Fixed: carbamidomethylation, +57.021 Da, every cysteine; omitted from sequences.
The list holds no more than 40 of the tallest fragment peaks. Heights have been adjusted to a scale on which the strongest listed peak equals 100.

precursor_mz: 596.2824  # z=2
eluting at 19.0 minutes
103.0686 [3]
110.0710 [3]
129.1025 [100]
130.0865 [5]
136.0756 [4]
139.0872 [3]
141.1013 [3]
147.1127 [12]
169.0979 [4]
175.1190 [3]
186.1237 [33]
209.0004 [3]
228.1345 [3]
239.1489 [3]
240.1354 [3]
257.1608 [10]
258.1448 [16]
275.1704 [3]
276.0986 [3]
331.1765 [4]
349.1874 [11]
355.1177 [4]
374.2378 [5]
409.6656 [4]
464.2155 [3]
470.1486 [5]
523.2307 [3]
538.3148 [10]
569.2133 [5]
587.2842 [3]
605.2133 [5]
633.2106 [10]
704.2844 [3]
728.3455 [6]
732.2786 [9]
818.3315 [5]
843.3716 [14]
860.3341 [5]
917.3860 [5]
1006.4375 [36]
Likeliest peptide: GKYDCGHVQK (0.99)
Precursor mass error: +0.0 ppm; Source protein: Small ribosomal subunit protein uS12m (MRPS12, O15235); Location: 128-137; Organism: Homo sapiens; Observed mass: 1190.550 Da
Fragment ions: y1 at 147.1127, y2 at 275.1704, y3 at 374.2378, y6 at 728.3455, y7 at 843.3716, y8 at 1006.4375, b2 at 186.1237, b3 at 349.1874, b4 at 464.2155, b7 at 818.3315, b7(2+) at 409.6656, b8 at 917.3860, b9(2+) at 523.2307, y1-18 at 129.1025, y1-17 at 130.0865, y2-18 at 257.1608, y2-17 at 258.1448, b2-17 at 169.0979, b3-18 at 331.1765, precursor-18(2+) at 587.2842, int. VQ at 228.1345, int. CGH at 355.1177, immonium H at 110.0710, immonium Y at 136.0756

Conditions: Sample origin: Homo sapiens. Recorded for this sample: run type: fraction series; material: kidney cortex biopsy, pooled; fraction: gel slice 23. The digestion used trypsin. Which instrument? Q Exactive HF.